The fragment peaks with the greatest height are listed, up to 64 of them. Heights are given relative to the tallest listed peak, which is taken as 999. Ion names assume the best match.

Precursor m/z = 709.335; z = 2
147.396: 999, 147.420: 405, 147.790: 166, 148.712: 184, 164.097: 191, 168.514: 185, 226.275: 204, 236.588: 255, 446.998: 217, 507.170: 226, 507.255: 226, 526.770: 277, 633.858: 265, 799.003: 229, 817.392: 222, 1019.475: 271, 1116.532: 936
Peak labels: [(1019.475, "y9"), (1116.532, "y10")]
Potential peptides:
#1 ETAPPANENM(ox)TVK (tentative)
Neutral mass: 1416.655 Da

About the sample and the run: Species listed for the study: Spodoptera frugiperda and Trichoplusia ni. The protein sample was treated with trypsin for digestion. Fragment m/z values are singly charged equivalents where a charge could be assigned, and as recorded otherwise.